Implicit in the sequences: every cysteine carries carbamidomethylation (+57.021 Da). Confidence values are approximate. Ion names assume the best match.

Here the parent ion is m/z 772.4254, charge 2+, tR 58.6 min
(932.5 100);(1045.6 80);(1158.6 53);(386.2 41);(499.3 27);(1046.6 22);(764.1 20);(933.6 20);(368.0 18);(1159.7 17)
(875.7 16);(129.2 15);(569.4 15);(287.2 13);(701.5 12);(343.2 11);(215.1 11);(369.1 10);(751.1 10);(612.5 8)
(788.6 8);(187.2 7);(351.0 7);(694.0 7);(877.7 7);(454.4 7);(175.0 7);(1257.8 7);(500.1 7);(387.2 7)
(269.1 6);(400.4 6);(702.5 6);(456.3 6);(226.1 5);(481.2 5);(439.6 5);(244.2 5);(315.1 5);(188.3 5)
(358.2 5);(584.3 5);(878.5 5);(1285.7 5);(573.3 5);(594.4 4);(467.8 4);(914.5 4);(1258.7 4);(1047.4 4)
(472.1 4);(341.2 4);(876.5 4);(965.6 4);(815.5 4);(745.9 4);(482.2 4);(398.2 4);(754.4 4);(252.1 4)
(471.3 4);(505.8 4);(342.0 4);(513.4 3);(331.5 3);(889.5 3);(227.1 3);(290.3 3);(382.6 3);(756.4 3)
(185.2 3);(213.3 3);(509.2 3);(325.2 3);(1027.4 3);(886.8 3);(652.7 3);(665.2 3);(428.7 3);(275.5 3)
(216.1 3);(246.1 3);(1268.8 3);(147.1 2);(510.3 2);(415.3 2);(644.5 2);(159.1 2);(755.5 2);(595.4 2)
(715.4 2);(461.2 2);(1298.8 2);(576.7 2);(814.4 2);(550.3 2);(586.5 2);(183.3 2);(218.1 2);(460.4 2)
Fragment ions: 573.3 y5+; 644.5 y6+ +A; 701.5 y7+ +G; 788.6 y8+ +S; 875.7 y9+ +S; 932.5 y10+ +G; 1045.6 y11+ +I; 1158.6 y12+ +I; 1257.8 y13+ +V; 159.1 b1+ +(carb)-D; 287.2 b2+ +K; 386.2 b3+ +V; 499.3 b4+ +I; 612.5 b5+ +I; 756.4 b7+ +GS; 914.5 y10-H2O+; 269.1 b2-H2O+; 368.0 b3-H2O+; 594.4 b5-H2O+; 358.2 a3+; 471.3 a4+; 387.2 b3+ M+1; 500.1 b4+ M+1; 702.5 y7+ M+1; 933.6 y10+ M+1; 1046.6 y11+ M+1; 1159.7 y12+ M+1; 1258.7 y13+ M+1
Best hit: (carb)-DKVIIGSSGAELGVR
Reliability: 75%
Alternative assignments: DK(carb)VIIGSSGAELGVR 15%
The fragments leave the site open.

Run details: The specimen is from Methylorubrum extorquens PA1. Sample details: strain: PA1; material: bacterial cells. Enzyme used for proteolysis: trypsin. Precursors were fragmented using HCD; instrument: Orbitrap Fusion. Fragment m/z values are accurate only to about 0.5.